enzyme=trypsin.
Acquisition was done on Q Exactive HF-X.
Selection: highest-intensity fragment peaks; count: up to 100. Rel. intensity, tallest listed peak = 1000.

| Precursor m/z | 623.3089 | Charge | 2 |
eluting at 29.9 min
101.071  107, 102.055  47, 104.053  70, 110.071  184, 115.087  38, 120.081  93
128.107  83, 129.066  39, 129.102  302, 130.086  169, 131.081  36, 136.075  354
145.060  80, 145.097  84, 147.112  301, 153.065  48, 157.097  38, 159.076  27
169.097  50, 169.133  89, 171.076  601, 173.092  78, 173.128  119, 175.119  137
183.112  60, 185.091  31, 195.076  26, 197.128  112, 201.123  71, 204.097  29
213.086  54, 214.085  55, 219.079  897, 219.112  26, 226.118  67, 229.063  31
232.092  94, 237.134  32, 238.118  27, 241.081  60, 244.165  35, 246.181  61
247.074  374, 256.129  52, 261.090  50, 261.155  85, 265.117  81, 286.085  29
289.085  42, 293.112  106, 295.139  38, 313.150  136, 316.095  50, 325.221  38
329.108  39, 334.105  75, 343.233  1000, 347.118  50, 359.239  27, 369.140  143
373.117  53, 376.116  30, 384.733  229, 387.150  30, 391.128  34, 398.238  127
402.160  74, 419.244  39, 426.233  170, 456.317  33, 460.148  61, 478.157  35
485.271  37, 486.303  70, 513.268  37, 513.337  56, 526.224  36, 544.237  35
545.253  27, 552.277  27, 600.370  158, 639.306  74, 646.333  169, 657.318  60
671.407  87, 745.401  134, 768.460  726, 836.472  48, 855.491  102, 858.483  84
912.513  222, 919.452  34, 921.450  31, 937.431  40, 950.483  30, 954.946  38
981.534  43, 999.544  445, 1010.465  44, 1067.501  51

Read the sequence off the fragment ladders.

Neutral mass 1244.603 Da (precursor m/z 623.3089, 2+).

We read the y series from the C-terminus, starting from water plus a proton (19.018):
y1 147.112: +128.094 = K
y2 246.181: +99.069 = V
y3 343.233: +97.052 = P
y4 456.317: +113.084 = L/I
y5 513.337: +57.020 = G
y6 600.370: +87.033 = S
y7 671.407: +71.037 = A
y8 768.460: +97.053 = P
y9 855.491: +87.031 = S
y10 912.513: +57.022 = G
y11 999.544: +87.031 = S
Remaining mass between the last y ion and MH+: 246.07 = possibly D + M

Starting from a proton (1.007), the b series reads from the N-terminus:
b2 247.074: +246.067 = possibly D + M
b3 334.105: +87.031 = S
b4 391.128: +57.023 = G
b5 478.157: +87.029 = S

Result: [gap 246.067]SGSPASGLPVK, incomplete where a mass is shown. L is written for L/I.

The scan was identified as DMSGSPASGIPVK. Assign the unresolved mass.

DM accounts for the 246.067 gap (calc. 246.067).
The whole peptide comes to 1244.607 Da, against 1244.603 measured.

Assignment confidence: 99%
Identified fragments: {"y1": 147.112, "y2": 246.181, "y3": 343.233, "y4": 456.317, "y5": 513.337, "y6": 600.370, "y7": 671.407, "y8": 768.460, "y8 2+": 384.733, "y9": 855.491, "y10": 912.513, "y11": 999.544, "b2": 247.074, "b3": 334.105, "b4": 391.128, "b5": 478.157, "y1-H2O": 129.102, "y1-NH3": 130.086, "y3-H2O": 325.221, "y9-H2O 2+": 419.244, "y11-H2O": 981.534, "b2-H2O": 229.063, "b3-H2O": 316.095, "b4-H2O": 373.117, "b5-H2O": 460.148, "a2": 219.079, "internal AS-CO": 131.081, "internal SG": 145.060, "internal SP-CO": 157.097, "internal AS": 159.076, "internal PA": 169.097, "internal PV-CO": 169.133, "internal SP": 185.091, "internal PV": 197.128, "internal SGS": 232.092, "internal SPA-H2O": 238.118, "internal SPA": 256.129, "internal GSPA": 313.150, "internal PASGI": 426.233, "imm M": 104.053}